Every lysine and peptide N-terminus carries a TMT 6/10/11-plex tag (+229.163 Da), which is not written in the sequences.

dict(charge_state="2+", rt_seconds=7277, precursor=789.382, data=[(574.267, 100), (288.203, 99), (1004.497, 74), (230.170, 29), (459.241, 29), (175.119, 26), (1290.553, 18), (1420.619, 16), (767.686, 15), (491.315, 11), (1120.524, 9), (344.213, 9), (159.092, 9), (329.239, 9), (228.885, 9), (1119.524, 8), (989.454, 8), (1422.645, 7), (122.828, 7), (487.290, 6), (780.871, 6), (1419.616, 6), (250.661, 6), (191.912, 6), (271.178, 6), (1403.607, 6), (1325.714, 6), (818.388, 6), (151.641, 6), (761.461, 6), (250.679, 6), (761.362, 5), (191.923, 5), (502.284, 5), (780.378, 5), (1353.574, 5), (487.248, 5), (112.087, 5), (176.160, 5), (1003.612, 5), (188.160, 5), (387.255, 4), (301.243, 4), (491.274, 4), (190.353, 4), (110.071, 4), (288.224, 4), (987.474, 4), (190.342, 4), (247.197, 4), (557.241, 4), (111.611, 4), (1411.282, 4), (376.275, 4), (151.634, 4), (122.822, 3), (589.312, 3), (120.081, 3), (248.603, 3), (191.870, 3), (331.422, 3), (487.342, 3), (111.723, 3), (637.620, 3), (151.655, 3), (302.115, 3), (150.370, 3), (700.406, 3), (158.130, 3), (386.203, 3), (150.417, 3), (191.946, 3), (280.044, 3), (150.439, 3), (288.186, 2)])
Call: NDDPFGNWDLR (prob. 99%)
Mods: only the fixed ones; Formula: C67[13C]4H101N18[15N]O22; Monoisotopic mass: 1576.7473 Da; Explained intensity: 64%; Bonds covered: 7 of 10; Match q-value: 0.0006; Source protein: Cell division protein FtsZ (ftsZ, A0A508Z3R2); Neutral mass: 1576.749 Da; Residues whose order the peaks leave open: P4-F5, G6-N7, W8-D9
Ion assignments: b(3) 574.267, y(2) 288.203, y(8) 1004.497, tag ion 230.170, b(2) 459.241, y(1) 175.119, b(9) 1290.553, y(9) iso1 1120.524, b(1) 344.213, immonium W 159.092, y(9) 1119.524, b(7) 989.454, parent-NH3++ 780.871, y(2)-NH3 271.178, b(5) 818.388, parent-H2O++ 780.378, immonium R-NH3 112.087, y(8)-NH3 987.474, b(3)-NH3 557.241, y(4) 589.312, immonium F 120.081, internal WD 302.115, y(3)-NH3 386.203

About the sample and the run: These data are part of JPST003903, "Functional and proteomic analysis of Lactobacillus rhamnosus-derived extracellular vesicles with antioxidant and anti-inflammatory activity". The biological material was derived from Lacticaseibacillus rhamnosus. Sample details: strain: BS-Pro-8 (KCTC 15876BP); material: bacterial vesicles (extracellular vesicles and cell-derived vesicles, pooled); method: TMT 6-plex, nano-LC C18, Orbitrap Exploris 480; tmt channels: extracellular vesicles and cell-derived vesicles. Enzymatic digestion was performed using trypsin. The spectra were recorded with HCD fragmentation.